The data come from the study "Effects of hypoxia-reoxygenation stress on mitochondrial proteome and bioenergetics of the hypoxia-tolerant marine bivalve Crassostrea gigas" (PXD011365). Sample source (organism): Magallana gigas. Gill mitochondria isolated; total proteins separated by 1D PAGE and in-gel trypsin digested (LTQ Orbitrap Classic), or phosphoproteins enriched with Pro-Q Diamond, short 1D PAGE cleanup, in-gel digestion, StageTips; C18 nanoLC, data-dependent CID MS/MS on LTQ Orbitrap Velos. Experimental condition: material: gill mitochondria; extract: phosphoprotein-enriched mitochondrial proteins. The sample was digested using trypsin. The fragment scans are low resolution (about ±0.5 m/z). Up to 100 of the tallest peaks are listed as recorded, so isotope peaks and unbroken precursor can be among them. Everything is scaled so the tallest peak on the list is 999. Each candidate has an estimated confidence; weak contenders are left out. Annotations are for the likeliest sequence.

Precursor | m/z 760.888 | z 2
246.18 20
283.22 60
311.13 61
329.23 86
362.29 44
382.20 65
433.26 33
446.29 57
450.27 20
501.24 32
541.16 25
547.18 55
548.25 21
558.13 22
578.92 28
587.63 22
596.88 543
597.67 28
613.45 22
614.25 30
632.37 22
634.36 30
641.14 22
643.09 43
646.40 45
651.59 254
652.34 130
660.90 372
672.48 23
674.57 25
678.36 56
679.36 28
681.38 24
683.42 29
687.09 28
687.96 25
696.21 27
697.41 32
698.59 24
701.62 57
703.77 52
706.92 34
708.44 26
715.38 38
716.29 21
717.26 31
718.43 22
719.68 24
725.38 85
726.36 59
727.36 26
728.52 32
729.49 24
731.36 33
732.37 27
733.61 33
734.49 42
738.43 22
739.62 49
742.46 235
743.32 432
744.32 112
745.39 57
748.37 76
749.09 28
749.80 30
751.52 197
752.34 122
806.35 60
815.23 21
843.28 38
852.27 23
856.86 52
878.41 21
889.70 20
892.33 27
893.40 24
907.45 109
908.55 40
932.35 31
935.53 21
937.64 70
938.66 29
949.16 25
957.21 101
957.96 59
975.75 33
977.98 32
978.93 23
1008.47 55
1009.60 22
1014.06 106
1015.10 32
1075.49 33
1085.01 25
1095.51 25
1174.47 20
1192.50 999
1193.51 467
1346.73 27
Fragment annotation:
y(11) 1192.50
y(11) 2+ 596.88
y(11) isotope 1193.51
y(12) 2+ 660.90
y(8) 907.45
b(3) 329.23
b(3)-H2O 311.13
y(7) 806.35
y(4) 446.29
y(6) 678.36
y(9) 1008.47
y(5) 547.18
y(8) isotope 908.55
b(8) 843.28
b(7) 715.38
b(10) 1075.49
b(7)-H2O 697.41
b(6) 614.25
y(6) isotope 679.36
b(13) 1346.73
y(10) 1095.51
y(9) isotope 1009.60
b(7) isotope 716.29
y(2) 246.18
Top hit: SLQPSTTQMTSLAR
Estimated confidence: near certain, 99%
PTMs: none; Elemental formula: C62H109N19O23S; Monoisotopic mass: 1519.7664 Da; Explained intensity: 45%; Backbone bonds with an ion: 11 of 13; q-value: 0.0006; Protein match: LEM domain-containing protein (A0A8W8M5E9); Taxon: Magallana gigas; Measured neutral mass: 1519.761 Da; Order taken from the database: S1-L2, S11-L12